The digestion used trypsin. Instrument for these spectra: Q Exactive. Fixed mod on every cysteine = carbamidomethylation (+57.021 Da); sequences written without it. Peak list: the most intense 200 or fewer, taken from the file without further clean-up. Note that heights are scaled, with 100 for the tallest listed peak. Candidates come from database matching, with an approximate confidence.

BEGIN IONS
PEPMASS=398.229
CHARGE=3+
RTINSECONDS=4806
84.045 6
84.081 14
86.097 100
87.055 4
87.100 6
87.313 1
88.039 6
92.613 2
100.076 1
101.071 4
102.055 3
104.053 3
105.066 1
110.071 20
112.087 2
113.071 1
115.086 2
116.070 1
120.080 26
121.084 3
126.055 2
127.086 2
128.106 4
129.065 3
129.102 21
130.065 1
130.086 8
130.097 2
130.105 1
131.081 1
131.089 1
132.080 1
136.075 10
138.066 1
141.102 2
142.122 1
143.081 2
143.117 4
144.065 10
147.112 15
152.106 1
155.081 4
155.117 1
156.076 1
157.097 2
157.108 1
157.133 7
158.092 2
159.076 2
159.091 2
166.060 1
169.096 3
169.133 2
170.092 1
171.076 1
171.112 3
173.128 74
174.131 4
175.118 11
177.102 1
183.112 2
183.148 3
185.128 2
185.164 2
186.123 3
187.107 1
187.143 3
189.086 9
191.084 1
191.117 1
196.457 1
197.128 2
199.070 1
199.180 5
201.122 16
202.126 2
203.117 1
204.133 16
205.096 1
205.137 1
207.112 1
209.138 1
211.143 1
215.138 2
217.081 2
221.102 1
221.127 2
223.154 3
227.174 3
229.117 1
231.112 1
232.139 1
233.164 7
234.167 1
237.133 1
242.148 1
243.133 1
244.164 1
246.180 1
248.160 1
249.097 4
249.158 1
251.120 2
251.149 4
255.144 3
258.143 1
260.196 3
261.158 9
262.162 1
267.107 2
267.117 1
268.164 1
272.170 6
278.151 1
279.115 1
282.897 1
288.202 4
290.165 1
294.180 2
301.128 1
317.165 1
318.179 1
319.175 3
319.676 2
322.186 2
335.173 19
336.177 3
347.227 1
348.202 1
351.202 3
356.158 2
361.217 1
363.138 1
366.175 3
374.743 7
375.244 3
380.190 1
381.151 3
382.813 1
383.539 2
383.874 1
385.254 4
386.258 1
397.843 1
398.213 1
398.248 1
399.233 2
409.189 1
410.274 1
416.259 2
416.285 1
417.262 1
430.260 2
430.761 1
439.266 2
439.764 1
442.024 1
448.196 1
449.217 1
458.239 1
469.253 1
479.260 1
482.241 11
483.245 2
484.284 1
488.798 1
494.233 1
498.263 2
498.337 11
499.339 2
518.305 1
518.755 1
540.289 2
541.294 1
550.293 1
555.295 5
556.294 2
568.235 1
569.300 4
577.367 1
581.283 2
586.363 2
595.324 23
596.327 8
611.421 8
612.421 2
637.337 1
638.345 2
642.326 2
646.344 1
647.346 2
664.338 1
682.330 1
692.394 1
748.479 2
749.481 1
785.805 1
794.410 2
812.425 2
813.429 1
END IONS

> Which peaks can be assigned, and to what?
[(84.045, "Imm-E-H2O"), (86.097, "Imm-L/I"), (87.100, "Imm-L/I 13C"), (88.039, "a1+"), (102.055, "Imm-E"), (110.071, "Imm-H"), (112.087, "Imm-R-NH3"), (157.108, "y1-H2O+"), (158.092, "y1-NH3+"), (175.118, "y1+"), (189.086, "a2+"), (199.070, "b2-H2O+"), (217.081, "b2+"), (255.144, "y2-NH3+"), (272.170, "y2+"), (366.175, "int. VEH"), (374.743, "y6++"), (375.244, "y6++ 13C"), (380.190, "int. EHL"), (385.254, "y3+"), (386.258, "y3+ 13C"), (430.260, "y7-H2O++"), (430.761, "y7-H2O++ 13C"), (439.266, "y7++"), (439.764, "y7++ 13C"), (479.260, "int. VEHL"), (488.798, "y8++"), (498.337, "y4+"), (499.339, "y4+ 13C"), (611.421, "y5+"), (612.421, "y5+ 13C"), (748.479, "y6+"), (749.481, "y6+ 13C")]

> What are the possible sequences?
  DTVEHLLLPR [99%]

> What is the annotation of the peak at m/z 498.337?
Identity of m/z 498.337: y4+ - the last 4 residues (LLPR), charge 1+.

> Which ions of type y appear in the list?
y1, y2, y3, y4, y5, y6, y7 and y8.